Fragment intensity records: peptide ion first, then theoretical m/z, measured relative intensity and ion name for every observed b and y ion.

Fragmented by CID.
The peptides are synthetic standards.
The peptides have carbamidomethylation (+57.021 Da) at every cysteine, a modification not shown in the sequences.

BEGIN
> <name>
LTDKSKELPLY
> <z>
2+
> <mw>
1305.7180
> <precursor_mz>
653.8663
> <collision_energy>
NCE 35
m/z (Th), relative abundance, annotation
215.139, 0.050, b2
295.165, 0.060, y2
330.166, 0.030, b3
337.198, 0.010, b6++
392.218, 0.550, y3
458.261, 0.120, b4
489.287, 0.070, y8++
505.302, 0.160, y4
506.787, 0.200, b9++
545.293, 0.110, b5
546.800, 0.330, y9++
563.329, 0.990, b10++
597.324, 0.230, y10++
634.345, 0.010, y5
673.388, 0.050, b6
762.440, 0.080, y6
802.430, 0.110, b7
849.472, 0.310, y7
915.515, 1.000, b8
977.567, 0.080, y8
1012.567, 0.150, b9
1092.594, 0.110, y9
1125.651, 0.050, b10
END

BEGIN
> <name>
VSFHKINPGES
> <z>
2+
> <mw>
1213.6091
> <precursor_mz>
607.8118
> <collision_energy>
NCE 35
m/z (Th), relative abundance, annotation
235.092, 0.020, y2
389.167, 0.300, y4
441.227, 0.120, y8++
462.259, 0.070, b8++
471.235, 0.060, b4
490.769, 0.090, b9++
503.210, 0.070, y5
514.762, 0.240, y9++
555.291, 1.000, b10++
558.278, 0.170, y10++
599.330, 0.130, b5
712.414, 0.100, b6
744.389, 0.130, y7
826.457, 0.350, b7
881.448, 0.110, y8
923.510, 0.020, b8
980.531, 0.030, b9
1028.516, 0.030, y9
END

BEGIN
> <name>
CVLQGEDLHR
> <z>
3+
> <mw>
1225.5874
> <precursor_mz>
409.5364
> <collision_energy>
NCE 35
m/z (Th), relative abundance, annotation
175.119, 0.030, y1
213.135, 0.060, y3++
260.106, 0.120, b2
270.648, 0.050, y4++
312.178, 0.060, y2
335.169, 0.020, y5++
363.680, 0.140, y6++
373.190, 0.040, b3
425.262, 0.030, y3
427.709, 0.080, y7++
484.251, 1.000, y8++
501.249, 0.030, b4
526.745, 0.020, b9++
533.786, 0.060, y9++
540.289, 0.070, y4
558.270, 0.020, b5
726.353, 0.070, y6
802.340, 0.020, b7
END

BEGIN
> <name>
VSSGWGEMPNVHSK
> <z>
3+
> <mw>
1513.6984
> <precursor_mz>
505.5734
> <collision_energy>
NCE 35
m/z (Th), relative abundance, annotation
187.108, 0.129, b2
341.188, 0.086, y6++
371.204, 0.014, y3
406.708, 0.129, y7++
470.272, 0.014, y4
471.229, 0.043, y8++
499.740, 0.529, y9++
517.241, 0.029, b5
584.315, 0.014, y5
592.779, 0.071, y10++
621.290, 0.143, y11++
641.288, 0.029, b12++
664.806, 1.000, y12++
681.368, 0.157, y6
684.804, 0.014, b13++
703.305, 0.029, b7
708.322, 0.628, y13++
END

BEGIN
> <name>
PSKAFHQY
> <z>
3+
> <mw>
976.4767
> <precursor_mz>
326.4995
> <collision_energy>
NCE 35
m/z (Th), relative abundance, annotation
157.097, 0.049, b3++
182.081, 0.279, y1
185.092, 0.082, b2
266.150, 0.082, b5++
310.140, 0.197, y2
313.187, 0.049, b3
334.679, 0.508, b6++
397.203, 0.033, y6++
398.709, 1.000, b7++
440.719, 0.574, y7++
447.199, 0.033, y3
594.267, 0.016, y4
668.352, 0.016, b6
END

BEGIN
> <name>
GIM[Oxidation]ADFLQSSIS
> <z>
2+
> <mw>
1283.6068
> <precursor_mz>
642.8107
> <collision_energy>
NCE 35
m/z (Th), relative abundance, annotation
219.134, 0.097, y2
318.148, 0.194, b3
389.185, 0.097, b4
393.198, 0.290, y4
504.212, 0.452, b5
521.257, 0.516, y5
634.341, 1.000, y6
651.281, 0.258, b6
764.365, 0.548, b7
781.409, 0.419, y7
892.423, 0.645, b8
896.436, 0.097, y8
967.473, 0.097, y9
979.455, 0.129, b9
1066.487, 0.290, b10
1179.571, 0.032, b11
END

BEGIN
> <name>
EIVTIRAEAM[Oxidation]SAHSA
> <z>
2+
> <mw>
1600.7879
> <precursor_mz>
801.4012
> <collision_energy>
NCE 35
m/z (Th), relative abundance, annotation
314.146, 0.128, y3
342.202, 0.021, b3
385.183, 0.021, y4
472.215, 0.064, y5
556.334, 0.021, b5
565.797, 0.021, b10++
609.313, 0.021, b11++
619.250, 0.085, y6
630.804, 0.085, y12++
680.338, 0.106, y13++
690.288, 0.213, y7
712.435, 0.447, b6
713.361, 0.830, b13++
736.880, 0.128, y14++
756.877, 0.830, b14++
783.472, 1.000, b7
890.367, 0.064, y9
912.515, 0.234, b8
983.552, 0.128, b9
1046.468, 0.085, y10
1130.587, 0.149, b10
1159.552, 0.021, y11
1217.620, 0.064, b11
1260.600, 0.085, y12
1288.657, 0.724, b12
END

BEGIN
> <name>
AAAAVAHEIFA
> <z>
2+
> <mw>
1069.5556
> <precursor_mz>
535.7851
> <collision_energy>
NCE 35
m/z (Th), relative abundance, annotation
237.123, 0.280, y2
285.156, 0.010, b4
384.224, 0.020, b5
417.727, 0.100, b9++
455.261, 0.070, b6
464.748, 0.020, y9++
479.250, 0.020, y4
491.261, 1.000, b10++
500.267, 0.030, y10++
687.346, 0.030, y6
721.363, 0.020, b8
786.414, 0.020, y7
834.447, 0.780, b9
981.515, 0.030, b10
END

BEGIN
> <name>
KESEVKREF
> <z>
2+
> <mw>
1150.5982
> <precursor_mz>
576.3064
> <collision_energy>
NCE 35
m/z (Th), relative abundance, annotation
258.145, 0.180, b2
339.700, 0.020, y5++
345.177, 0.020, b3
351.195, 0.050, b6++
404.222, 0.030, y6++
429.246, 0.150, b7++
447.738, 0.190, y7++
451.230, 0.310, y3
474.219, 0.070, b4
493.767, 0.630, b8++
512.259, 0.640, y8++
579.325, 0.020, y4
678.393, 0.330, y5
701.383, 0.100, b6
807.436, 0.130, y6
857.484, 0.040, b7
894.468, 1.000, y7
1023.511, 0.490, y8
END

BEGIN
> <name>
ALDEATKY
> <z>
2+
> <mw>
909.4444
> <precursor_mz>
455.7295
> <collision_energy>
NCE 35
m/z (Th), relative abundance, annotation
182.081, 0.590, y1
185.128, 0.290, b2
300.155, 0.110, b3
310.176, 0.140, y2
363.669, 0.060, y6++
365.193, 0.180, b7++
411.224, 0.310, y3
420.211, 0.050, y7++
429.198, 0.110, b4
482.261, 0.190, y4
500.235, 0.150, b5
601.283, 0.270, b6
611.304, 0.140, y5
726.330, 1.000, y6
729.378, 0.900, b7
839.415, 0.020, y7
END